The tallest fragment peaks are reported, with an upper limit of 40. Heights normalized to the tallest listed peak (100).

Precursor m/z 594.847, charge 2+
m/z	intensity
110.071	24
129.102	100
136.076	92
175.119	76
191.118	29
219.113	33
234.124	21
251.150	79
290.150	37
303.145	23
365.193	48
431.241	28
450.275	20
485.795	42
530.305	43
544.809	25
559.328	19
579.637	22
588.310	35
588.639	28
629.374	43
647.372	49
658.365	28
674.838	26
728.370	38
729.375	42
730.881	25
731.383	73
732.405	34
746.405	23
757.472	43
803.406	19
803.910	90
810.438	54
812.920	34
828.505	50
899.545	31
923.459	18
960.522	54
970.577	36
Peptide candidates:
* AFAAAKVNQIR: confident, 99%
Molecular formula: C53H89N17O14 | Calculated mass: 1187.6775 Da | Intensity explained: 31% | Bond coverage: 8 of 10 | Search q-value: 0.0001 | From protein: DUF883 domain-containing protein (Amuc_0162, B2ULW2) | Protein's organism: Akkermansia muciniphila
Assigned peaks:
y1+ 175.119
a2+ 191.118
b2+ 219.113
b3+ 290.150
y8++ 450.275
y9++ 485.795
y4+ 530.305
y10++ 559.328
y5+ 629.374
y6+ 757.472
y7+ 828.505
y8+ 899.545
y9+ 970.577

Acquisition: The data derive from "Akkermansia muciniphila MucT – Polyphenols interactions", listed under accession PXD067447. Biological source: Akkermansia muciniphila ATCC BAA-835. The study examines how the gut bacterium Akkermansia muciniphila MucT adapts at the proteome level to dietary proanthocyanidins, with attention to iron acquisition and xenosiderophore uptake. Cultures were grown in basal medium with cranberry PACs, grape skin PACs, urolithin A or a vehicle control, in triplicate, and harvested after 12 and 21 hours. Sample details: strain: MucT (ATCC BAA-835); material: cells; medium: basal medium; treatment: vehicle control; time: 12 h. Digest: trypsin. Instrument used: Orbitrap Exploris 480. Fragmentation used: HCD.